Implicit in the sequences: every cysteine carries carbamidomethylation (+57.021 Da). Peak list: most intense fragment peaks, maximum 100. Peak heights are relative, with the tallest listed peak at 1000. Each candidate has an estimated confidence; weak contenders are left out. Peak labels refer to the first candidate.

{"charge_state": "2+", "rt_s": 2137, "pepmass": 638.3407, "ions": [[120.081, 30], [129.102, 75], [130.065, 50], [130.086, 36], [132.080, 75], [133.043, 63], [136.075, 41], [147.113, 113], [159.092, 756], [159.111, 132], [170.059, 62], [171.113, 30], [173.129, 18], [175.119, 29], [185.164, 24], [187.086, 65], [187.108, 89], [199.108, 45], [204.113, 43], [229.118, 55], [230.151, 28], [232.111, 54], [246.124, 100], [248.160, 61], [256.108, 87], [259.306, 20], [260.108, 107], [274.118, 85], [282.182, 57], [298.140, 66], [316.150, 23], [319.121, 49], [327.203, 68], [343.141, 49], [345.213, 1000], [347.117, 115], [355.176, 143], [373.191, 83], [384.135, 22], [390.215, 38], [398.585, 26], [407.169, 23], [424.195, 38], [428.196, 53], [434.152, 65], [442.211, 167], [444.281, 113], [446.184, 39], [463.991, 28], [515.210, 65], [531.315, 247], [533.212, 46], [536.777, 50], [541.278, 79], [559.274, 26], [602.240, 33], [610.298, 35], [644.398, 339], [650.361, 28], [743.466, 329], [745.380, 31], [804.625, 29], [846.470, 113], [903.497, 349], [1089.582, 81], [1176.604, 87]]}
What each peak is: y1-H2O (129.102), y1-NH3 (130.086), immonium C(cam) (133.043), y1 (147.113), immonium W (159.092), a2 (159.111), int. PT-CO (171.113), b2 (187.108), int. PT (199.108), y2-H2O (230.151), int. CV-CO (232.111), int. SW-CO (246.124), y2 (248.160), int. SW-H2O (256.108), int. CV (260.108), int. SW (274.118), int. WC-CO (319.121), y3-H2O (327.203), y3 (345.213), int. WC (347.117), b3-H2O (355.176), b3 (373.191), int. SWC (434.152), y4 (444.281), int. WCV (446.184), b4-H2O (515.210), y5 (531.315), b4 (533.212), y9-NH3^2 (536.777), int. WCVI (559.274), y6 (644.398), y7 (743.466), y8 (903.497), y9 (1089.582), y10 (1176.604)
Candidates, best first:
  VSWCVISVPTK, very high
Modified residues: only the fixed ones
Elemental formula: C58H94N14O16S
Precursor mass error: -1.9 ppm
Explained intensity: 78%
Bonds covered: 10 of 10
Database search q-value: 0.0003
Precursor neutral mass: 1274.667 Da

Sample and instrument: The digesting enzyme was trypsin. Fragmentation was carried out by HCD, with Q Exactive HF as the instrument.